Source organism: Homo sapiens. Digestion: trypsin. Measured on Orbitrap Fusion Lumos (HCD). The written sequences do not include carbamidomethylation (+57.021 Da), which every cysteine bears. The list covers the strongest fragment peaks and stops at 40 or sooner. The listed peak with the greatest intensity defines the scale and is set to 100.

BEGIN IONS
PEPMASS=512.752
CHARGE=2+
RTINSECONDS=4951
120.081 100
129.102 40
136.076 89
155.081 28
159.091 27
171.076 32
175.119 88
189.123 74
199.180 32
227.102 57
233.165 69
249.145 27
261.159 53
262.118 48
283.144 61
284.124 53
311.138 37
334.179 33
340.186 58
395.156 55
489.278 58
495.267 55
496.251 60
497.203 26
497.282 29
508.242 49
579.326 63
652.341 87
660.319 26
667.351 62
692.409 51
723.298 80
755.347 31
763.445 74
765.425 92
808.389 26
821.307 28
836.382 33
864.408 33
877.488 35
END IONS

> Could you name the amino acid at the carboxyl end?
Alanine (A).

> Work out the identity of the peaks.
m/z 189.123: y2 +VA
m/z 311.138: b2 +FY
m/z 497.203: b4 +EG
m/z 723.298: b6 +PE
m/z 836.382: b7 +L
m/z 283.144: a2
m/z 808.389: a7
m/z 284.124: int(EGP)
m/z 340.186: int(PEL)
m/z 120.081: imm. F
m/z 136.076: imm. Y

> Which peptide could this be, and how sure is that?
FYEGPELVA [high, 98%]

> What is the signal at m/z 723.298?
m/z: 723.298 | Ion: b6 | Description: the first 6 residues (FYEGPE), charge 1+

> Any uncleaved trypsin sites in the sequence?
The peptide contains none.